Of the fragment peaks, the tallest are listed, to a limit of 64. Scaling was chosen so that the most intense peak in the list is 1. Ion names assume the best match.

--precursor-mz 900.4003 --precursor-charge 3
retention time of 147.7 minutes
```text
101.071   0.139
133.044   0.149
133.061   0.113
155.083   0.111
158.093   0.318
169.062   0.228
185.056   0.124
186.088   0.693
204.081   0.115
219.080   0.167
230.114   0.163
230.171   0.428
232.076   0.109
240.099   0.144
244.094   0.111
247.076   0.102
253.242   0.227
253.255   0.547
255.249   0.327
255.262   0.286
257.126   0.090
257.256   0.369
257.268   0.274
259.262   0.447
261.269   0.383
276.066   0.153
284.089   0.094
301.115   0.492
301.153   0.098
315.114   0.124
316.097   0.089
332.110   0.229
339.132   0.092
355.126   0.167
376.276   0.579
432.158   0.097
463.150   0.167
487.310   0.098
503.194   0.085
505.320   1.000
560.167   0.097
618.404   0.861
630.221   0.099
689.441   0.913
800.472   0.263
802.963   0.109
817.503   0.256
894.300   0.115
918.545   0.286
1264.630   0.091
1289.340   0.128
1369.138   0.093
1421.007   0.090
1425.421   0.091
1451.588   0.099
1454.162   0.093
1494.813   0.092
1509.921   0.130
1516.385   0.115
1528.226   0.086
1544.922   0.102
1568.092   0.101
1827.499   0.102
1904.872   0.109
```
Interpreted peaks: y(1) +K(tmt) at 376.276, y(2) +E at 505.320, y(3) +L at 618.404, y(4) +A at 689.441, y(5) +Q at 817.503, y(6) +T at 918.545, b(2) +NA at 186.088, b(3) +D at 301.115, b(4) +M at 432.158, b(8) at 894.300, y(2)-H2O at 487.310, y(5)-NH3 at 800.472, b(2)-NH3 at 169.062, b(3)-NH3 at 284.089, b(6)-H2O at 630.221, a(2) at 158.093, int(C(cam)A-CO) at 204.081, int(MS) at 219.080, int(TQ) at 230.114, int(C(cam)A) at 232.076, int(QD) at 244.094, int(DM) at 247.076, int(QQ) at 257.126, int(DC(cam)) at 276.066, int(ATQ) at 301.153, int(SED) at 332.110, int(DMSE) at 463.150, int(DMQQ) at 503.194, Imm-Q at 101.071, Imm-C(cam) at 133.044, whole tag at 230.171
First choice: NADMSEDMQQDAVDC(cam)ATQALEK(tmt) 0.99
Elemental formula: C104[13C]4H176N29[15N]O44S3
Theoretical neutral mass: 2698.1723 Da
Error: +2.5 ppm
Share of listed intensity explained: 61%
Stretches of unproven order: N1-A2, S5-M8, Q9-A16

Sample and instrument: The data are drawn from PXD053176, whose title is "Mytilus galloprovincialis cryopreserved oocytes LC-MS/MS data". Biological source: Mytilus galloprovincialis. Sample details: material: oocytes; multiplexed conditions: seawater control, DMSO 1.5 M, ethylene glycol 1.5 M, each cryoprotectant with flash freezing or monitored slow freezing; fraction: 1. The protease here was trypsin. Instrument of acquisition: LTQ Orbitrap Elite.